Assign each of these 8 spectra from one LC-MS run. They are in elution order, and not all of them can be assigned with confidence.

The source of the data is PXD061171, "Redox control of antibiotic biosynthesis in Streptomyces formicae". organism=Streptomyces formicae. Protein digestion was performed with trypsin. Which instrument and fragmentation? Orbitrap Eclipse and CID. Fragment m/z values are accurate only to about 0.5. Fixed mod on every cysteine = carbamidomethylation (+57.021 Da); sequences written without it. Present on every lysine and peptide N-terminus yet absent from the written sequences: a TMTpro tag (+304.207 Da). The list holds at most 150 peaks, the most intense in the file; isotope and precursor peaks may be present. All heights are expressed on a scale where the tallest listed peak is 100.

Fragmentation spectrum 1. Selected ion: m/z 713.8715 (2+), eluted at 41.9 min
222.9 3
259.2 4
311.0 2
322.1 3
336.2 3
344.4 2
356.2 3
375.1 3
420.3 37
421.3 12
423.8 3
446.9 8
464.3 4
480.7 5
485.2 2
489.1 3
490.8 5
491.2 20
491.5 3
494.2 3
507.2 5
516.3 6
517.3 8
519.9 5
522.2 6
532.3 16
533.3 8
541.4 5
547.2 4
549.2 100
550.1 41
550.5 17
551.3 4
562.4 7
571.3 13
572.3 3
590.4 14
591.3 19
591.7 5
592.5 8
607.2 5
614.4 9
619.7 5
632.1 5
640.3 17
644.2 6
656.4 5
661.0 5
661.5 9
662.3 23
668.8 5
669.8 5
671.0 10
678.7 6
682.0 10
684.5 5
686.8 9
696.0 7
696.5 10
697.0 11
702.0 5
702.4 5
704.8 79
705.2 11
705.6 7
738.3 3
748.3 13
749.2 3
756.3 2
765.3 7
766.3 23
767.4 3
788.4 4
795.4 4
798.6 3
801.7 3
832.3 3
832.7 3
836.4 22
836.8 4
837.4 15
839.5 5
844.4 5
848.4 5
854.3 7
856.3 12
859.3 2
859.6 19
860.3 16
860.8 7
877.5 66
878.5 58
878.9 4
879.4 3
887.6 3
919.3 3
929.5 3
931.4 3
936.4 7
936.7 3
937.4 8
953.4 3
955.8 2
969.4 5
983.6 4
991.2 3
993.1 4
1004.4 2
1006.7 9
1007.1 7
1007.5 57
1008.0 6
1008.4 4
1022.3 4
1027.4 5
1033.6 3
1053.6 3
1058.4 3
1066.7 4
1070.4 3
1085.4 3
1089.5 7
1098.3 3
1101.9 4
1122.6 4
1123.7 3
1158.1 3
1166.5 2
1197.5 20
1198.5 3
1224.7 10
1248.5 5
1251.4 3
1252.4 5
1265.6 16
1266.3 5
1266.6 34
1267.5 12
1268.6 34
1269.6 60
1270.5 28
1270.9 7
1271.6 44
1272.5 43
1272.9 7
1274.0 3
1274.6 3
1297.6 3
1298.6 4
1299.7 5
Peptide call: DAVASEPGGYR as its M+1 isotope (confidence 98%)
Modifications: only the fixed ones
Bond coverage: 5 of 10
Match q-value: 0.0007
Protein's organism: Streptomyces formicae
Neutral mass: 1425.728 Da (M+1 peak)
Residues whose order the peaks leave open: S5-E6, P7-R11
Peak assignments: 549.2 = y5; 765.3 = y7; 836.4 = y8; 420.3 = b1; 491.2 = b2; 590.4 = b3; 661.5 = b4; 877.5 = b6; 532.3 = y5-NH3; 562.4 = a3; 748.3 = y7-NH3 or b5; 704.8 = parent-H2O++; 421.3 = b1 13C; 533.3 = y5-NH3 13C; 550.1 = y5 13C

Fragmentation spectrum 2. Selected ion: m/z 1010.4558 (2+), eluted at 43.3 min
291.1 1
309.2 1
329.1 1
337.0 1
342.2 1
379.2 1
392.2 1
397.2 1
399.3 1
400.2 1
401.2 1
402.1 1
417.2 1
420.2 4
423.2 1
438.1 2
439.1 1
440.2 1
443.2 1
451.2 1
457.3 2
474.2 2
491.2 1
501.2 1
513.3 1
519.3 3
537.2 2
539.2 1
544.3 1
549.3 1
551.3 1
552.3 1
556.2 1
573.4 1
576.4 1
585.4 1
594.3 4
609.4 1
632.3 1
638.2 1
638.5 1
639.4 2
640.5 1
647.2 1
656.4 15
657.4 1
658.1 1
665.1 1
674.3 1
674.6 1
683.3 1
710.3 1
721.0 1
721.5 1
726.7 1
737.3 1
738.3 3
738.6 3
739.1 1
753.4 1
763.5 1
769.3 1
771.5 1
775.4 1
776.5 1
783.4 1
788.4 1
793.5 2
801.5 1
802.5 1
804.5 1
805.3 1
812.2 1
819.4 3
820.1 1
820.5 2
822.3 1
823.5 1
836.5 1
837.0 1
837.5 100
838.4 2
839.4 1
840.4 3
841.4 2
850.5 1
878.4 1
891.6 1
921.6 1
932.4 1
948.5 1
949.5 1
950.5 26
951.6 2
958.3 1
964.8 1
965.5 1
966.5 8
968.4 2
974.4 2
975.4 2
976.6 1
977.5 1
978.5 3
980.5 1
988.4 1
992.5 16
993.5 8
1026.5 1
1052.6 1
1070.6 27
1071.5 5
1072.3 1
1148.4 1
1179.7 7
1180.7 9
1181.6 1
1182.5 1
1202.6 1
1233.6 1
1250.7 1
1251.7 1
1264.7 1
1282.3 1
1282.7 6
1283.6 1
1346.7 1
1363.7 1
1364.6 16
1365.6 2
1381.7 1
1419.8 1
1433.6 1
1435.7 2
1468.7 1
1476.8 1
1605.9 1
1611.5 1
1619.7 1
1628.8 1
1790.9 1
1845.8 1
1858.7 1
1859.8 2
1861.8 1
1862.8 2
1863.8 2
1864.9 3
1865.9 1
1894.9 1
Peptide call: SCGEPDPTTDAPSPER (confidence 60%)
Neutral mass: 2018.897 Da
Peak assignments: 656.4 = y6; 1070.6 = y10; 1282.7 = y12; 738.3 = b4; 950.5 = b6; 1364.6 = b10; 657.4 = y6 13C; 951.6 = b6 13C; 1071.5 = y10 13C; 1283.6 = y12 13C; 1365.6 = b10 13C

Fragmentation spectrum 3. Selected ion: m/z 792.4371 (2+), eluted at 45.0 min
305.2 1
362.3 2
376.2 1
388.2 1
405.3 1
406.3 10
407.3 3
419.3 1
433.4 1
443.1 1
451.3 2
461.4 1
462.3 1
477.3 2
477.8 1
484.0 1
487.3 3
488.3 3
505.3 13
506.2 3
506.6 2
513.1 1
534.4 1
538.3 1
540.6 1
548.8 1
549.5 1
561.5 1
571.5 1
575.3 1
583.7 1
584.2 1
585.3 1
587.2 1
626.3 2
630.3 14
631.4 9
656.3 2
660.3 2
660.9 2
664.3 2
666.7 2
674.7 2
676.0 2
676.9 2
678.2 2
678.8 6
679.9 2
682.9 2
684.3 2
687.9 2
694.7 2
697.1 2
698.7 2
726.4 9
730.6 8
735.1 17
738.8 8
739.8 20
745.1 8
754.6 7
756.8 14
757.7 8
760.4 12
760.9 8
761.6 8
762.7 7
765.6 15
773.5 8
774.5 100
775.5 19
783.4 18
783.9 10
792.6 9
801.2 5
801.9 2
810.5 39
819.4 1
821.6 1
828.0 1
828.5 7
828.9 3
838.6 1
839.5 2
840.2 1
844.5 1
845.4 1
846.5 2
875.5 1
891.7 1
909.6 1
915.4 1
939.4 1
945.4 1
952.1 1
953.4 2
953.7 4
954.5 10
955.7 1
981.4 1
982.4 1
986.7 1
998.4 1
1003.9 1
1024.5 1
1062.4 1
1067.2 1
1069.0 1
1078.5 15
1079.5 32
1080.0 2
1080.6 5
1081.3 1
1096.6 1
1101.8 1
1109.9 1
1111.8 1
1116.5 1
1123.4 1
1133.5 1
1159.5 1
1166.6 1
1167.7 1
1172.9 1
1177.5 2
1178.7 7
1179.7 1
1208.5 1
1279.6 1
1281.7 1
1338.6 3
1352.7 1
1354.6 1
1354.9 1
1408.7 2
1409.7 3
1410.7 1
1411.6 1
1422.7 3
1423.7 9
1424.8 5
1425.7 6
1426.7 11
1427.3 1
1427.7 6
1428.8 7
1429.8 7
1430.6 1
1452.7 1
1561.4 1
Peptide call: TVPHVDAAANAGR as its M+1 isotope (confidence 99%)
Modifications: only the fixed ones
Bond coverage: 3 of 12
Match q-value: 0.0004
Protein's organism: Streptomyces formicae
Neutral mass: 1582.860 Da (M+1 peak)
Residues whose order the peaks leave open: P3-D6, A7-R13
Peak assignments: 630.3 = y7; 1078.5 = y11; 1177.5 = y12; 406.3 = b1; 505.3 = b2; 487.3 = b2-H2O; 477.3 = a2; 810.5 = a5; 783.9 = parent-NH3++; 407.3 = b1 13C; 506.2 = b2 13C

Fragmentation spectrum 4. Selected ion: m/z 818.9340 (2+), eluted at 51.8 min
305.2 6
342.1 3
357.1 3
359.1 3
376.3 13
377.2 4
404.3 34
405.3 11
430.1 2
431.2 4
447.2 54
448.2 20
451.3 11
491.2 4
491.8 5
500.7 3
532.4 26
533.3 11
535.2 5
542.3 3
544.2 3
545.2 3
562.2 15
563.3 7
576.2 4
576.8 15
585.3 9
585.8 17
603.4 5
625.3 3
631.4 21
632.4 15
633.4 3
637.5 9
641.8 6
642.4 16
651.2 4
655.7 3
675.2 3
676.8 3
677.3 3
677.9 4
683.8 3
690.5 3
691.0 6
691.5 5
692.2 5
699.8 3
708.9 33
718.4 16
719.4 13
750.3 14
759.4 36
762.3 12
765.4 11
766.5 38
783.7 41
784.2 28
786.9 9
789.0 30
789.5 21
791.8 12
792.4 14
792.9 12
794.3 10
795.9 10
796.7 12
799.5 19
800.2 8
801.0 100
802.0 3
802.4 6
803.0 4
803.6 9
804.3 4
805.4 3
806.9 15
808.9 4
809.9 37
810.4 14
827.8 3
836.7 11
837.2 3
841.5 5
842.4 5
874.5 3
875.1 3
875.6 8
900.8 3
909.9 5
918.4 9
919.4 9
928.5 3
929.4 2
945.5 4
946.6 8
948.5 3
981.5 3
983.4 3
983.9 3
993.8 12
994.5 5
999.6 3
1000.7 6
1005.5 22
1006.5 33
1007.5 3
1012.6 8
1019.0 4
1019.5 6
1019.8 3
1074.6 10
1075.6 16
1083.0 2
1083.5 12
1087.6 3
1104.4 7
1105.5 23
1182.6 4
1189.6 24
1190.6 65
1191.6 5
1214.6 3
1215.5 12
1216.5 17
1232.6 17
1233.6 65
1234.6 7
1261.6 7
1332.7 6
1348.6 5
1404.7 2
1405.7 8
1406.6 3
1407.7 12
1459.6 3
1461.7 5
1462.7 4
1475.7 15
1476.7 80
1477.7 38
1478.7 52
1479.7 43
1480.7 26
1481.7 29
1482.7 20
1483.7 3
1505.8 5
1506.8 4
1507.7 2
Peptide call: VQ(+0.98)VSVGAEDASGGR (confidence 85%); VQVSVGAEDASGGR as its M+1 isotope (confidence 5%)
Modifications: deamidation on Q2
Bond coverage: 11 of 13
Protein's organism: Streptomyces formicae
Neutral mass: 1635.853 Da
Residues whose order the peaks leave open: V5-G6, G13-R14
Peak assignments (first sequence): 447.2 = y5; 562.2 = y6; 762.3 = y8; 918.4 = y10; 1005.5 = y11; 1104.4 = y12; 1233.6 = y13; 404.3 = b1; 533.3 = b2; 632.4 = b3; 875.6 = b6; 946.6 = b7; 1075.6 = b8; 1190.6 = b9; 1261.6 = b10; 1348.6 = b11; 1405.7 = b12; 802.4 = y9-NH3; 1087.6 = y12-NH3; 1215.5 = y13-H2O; 1216.5 = y13-NH3; 928.5 = b7-H2O; 376.3 = a1 or y4; 809.9 = parent-H2O++; 405.3 = b1 13C; 448.2 = y5 13C; 563.3 = y6 13C; 633.4 = b3 13C; 1191.6 = b9 13C; 1234.6 = y13 13C; 1406.6 = b12 13C

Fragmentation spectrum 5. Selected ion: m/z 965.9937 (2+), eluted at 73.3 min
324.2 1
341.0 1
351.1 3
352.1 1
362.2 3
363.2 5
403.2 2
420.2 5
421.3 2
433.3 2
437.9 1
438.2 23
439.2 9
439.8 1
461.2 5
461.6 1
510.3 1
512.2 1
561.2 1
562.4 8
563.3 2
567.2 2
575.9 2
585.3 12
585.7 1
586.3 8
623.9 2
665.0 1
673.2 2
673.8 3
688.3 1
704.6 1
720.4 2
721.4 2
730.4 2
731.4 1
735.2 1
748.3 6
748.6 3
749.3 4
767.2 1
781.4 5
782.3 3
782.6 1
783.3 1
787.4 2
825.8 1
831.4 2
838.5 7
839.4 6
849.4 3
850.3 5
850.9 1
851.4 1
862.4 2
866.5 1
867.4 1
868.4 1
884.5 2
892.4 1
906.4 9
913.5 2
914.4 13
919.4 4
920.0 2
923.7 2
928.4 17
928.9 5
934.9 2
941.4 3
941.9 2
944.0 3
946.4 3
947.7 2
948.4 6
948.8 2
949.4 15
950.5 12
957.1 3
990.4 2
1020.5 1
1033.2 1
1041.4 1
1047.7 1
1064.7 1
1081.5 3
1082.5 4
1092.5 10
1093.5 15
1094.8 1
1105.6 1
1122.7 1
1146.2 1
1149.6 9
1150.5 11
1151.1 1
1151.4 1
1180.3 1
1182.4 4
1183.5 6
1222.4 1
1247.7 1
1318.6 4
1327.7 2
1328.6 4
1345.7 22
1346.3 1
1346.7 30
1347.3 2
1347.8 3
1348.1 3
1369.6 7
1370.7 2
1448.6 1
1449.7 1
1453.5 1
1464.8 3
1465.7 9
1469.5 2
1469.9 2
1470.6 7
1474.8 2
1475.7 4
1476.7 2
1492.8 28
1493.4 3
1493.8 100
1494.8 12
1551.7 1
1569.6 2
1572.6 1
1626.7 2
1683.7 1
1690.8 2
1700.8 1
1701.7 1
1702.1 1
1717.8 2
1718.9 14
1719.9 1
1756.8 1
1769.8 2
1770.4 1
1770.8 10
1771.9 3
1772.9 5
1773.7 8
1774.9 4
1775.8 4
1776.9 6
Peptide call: GVTWTDQGPVFPQHG as its M+1 isotope (confidence 95%)
Modifications: only the fixed ones
Bond coverage: 8 of 14
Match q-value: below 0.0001
Protein's organism: Streptomyces formicae
Neutral mass: 1929.973 Da (M+1 peak)
Residues whose order the peaks leave open: W4-T5, D6-Q7, P9-V10, P12-G15
Peak assignments: 438.2 = y4; 585.3 = y5; 781.4 = y7; 838.5 = y8; 1081.5 = y10; 362.2 = b1; 461.2 = b2; 562.4 = b3; 849.4 = b5; 1092.5 = b7; 1149.6 = b8; 1345.7 = b10; 1492.8 = b11; 567.2 = y5-H2O; 949.4 = y9-NH3; 1328.6 = b10-NH3; 1475.7 = b11-NH3; 433.3 = a2; 720.4 = a4; 1464.8 = a11; 439.2 = y4 13C; 563.3 = b3 13C; 782.3 = y7 13C; 1476.7 = b11-NH3 13C

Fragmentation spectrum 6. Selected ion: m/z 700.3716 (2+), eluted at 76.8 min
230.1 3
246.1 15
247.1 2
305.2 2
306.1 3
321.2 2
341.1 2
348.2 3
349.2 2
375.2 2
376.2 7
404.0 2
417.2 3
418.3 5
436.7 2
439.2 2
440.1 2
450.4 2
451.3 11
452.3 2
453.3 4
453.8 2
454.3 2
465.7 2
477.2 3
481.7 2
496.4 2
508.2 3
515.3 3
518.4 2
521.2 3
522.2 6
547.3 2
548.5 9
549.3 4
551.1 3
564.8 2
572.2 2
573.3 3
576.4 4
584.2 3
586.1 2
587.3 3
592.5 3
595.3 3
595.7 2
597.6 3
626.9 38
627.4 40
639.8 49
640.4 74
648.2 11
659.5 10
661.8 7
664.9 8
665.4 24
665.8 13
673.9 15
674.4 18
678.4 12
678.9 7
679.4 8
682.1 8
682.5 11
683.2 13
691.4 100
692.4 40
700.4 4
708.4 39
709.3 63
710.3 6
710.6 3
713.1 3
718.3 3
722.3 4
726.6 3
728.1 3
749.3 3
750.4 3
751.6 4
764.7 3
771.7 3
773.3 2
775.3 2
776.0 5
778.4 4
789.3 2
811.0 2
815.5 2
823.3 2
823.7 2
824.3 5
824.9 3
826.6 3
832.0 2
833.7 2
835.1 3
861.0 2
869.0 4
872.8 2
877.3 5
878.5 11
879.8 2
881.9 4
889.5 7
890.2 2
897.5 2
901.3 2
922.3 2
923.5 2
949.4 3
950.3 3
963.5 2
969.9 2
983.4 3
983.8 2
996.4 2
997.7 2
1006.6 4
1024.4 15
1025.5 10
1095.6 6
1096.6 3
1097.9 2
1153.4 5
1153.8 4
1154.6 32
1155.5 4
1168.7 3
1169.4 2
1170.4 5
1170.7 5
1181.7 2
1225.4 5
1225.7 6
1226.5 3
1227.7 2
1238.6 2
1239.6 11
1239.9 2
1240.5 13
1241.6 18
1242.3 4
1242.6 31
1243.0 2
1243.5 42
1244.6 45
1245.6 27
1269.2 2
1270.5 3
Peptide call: ATVDWFEAR as its M+1 isotope (confidence 70%)
Neutral mass: 1398.729 Da (M+1 peak)
Peak assignments: 246.1 = y2; 522.2 = y4; 708.4 = y5; 376.2 = b1; 477.2 = b2; 576.4 = b3; 877.3 = b5; 1024.4 = b6; 1153.4 = b7; 348.2 = a1; 548.5 = a3; 1025.5 = b6 13C

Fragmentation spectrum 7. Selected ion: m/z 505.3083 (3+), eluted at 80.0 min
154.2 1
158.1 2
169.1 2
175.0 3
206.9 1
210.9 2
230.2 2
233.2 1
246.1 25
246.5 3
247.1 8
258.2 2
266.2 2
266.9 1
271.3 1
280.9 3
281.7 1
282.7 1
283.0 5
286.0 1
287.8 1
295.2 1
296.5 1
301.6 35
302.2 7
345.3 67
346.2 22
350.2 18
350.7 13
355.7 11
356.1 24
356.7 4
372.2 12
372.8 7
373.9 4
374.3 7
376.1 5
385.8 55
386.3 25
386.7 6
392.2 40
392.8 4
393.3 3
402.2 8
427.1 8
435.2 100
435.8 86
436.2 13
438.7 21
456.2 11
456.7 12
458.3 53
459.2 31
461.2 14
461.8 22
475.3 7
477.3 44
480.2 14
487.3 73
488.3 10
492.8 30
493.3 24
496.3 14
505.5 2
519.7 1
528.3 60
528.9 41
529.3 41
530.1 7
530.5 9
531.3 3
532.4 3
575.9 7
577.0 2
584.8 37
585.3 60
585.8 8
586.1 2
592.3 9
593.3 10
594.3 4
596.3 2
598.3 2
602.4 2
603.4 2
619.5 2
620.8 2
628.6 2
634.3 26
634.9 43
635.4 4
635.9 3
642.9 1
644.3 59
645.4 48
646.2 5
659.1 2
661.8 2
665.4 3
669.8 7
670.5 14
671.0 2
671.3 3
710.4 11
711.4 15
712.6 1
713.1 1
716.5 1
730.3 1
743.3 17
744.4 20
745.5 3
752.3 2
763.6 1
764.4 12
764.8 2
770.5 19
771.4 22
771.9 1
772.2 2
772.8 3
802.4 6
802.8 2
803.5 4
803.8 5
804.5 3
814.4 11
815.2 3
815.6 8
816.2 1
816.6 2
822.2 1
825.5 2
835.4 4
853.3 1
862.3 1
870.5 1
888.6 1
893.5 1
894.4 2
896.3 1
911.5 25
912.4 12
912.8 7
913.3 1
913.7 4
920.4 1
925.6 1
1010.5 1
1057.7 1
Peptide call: SLPPAVDAIVAR as its M+1 isotope (confidence 99%)
Modifications: only the fixed ones
Bond coverage: 10 of 11
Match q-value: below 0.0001
Protein's organism: Streptomyces formicae
Neutral mass: 1512.903 Da (M+1 peak)
Residues whose order the peaks leave open: L2-P3
Peak assignments: 175.0 = y1; 246.1 = y2; 345.3 = y3; 458.3 = y4; 529.3 = y5; 644.3 = y6; 743.3 = y7; 372.2 = y7++; 814.4 = y8; 911.5 = y9; 456.7 = y9++; 392.2 = b1; 770.5 = b5; 435.2 = b6++; 492.8 = b7++; 528.3 = b8++; 585.3 = b9++; 634.9 = b10++; 487.3 = b2-H2O; 477.3 = a2; 488.3 = b2-H2O 13C; 912.4 = y9 13C

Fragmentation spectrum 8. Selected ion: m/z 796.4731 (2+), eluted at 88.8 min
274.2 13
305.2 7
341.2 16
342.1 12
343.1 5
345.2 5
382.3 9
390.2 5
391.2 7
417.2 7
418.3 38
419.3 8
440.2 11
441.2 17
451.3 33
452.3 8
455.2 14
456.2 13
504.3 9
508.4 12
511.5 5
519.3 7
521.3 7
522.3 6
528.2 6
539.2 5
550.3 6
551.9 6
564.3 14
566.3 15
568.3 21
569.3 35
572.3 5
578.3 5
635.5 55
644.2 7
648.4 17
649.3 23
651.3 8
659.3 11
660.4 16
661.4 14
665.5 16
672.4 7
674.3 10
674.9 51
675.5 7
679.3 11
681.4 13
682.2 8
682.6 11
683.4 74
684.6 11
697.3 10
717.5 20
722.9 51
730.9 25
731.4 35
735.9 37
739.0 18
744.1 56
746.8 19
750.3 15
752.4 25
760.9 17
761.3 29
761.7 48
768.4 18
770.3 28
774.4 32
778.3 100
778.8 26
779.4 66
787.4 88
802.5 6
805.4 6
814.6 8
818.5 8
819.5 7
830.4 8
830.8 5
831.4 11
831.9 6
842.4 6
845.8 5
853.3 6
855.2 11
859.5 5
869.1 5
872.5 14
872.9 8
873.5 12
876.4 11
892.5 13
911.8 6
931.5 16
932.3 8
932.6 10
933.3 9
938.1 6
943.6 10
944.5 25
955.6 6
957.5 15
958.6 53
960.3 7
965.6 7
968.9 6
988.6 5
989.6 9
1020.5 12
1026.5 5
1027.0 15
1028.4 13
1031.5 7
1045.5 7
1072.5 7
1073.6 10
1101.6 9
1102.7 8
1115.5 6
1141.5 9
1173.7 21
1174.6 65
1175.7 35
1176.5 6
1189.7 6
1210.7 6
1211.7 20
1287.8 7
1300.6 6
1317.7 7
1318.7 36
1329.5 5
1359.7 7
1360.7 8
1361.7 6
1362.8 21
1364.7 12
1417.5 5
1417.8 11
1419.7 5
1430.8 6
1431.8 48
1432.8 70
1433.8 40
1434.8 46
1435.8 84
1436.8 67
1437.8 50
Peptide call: LTELGLGLSEVR as its M+1 isotope (confidence 60%)
Neutral mass: 1590.932 Da (M+1 peak)
Peak assignments: 274.2 = y2; 660.4 = y6; 830.4 = y8; 943.6 = y9; 1072.5 = y10; 1173.7 = y11; 418.3 = b1; 519.3 = b2; 648.4 = b3; 761.7 = b4; 818.5 = b5; 931.5 = b6; 988.6 = b7; 1101.6 = b8; 1317.7 = b10; 390.2 = a1; 419.3 = b1 13C; 1102.7 = b8 13C